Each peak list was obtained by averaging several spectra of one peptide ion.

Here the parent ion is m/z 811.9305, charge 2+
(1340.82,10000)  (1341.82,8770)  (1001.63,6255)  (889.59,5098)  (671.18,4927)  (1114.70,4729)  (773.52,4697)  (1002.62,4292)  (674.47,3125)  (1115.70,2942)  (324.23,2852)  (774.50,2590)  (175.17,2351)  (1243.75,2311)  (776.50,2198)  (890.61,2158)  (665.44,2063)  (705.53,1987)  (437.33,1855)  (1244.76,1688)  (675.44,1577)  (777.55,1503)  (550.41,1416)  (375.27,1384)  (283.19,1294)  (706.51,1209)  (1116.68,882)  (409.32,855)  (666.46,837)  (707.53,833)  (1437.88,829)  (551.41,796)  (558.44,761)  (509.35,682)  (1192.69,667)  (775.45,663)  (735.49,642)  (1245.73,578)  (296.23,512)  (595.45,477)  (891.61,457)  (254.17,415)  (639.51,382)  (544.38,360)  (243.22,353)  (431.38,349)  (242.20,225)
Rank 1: GGAPPELLDVLWEAR
Probability correct: 0.99
PTMs: none
Formula: C74H115N19O22
Calculated monoisotopic mass: 1621.8464 Da
Order taken from the database: G1-A3, L11-W12, E13-A14
Fragment assignments:
y1 175.17
b4 283.19
y3 375.27
b6 509.35
y4-17 544.38
y11^2 671.18
y5 674.47
y5 isotope 675.44
b8 735.49
y6 773.52
y6 isotope 774.50
y8 1001.63
y8 isotope 1002.62
y9 1114.70
y9 isotope 1115.70
y10 1243.75
y10 isotope 1244.76
y11 1340.82
y11 isotope 1341.82
y12 1437.88

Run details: The sample analysed here came from Zea mays. Ions fragmented via HCD. Fragment m/z values are accurate only to about 0.5.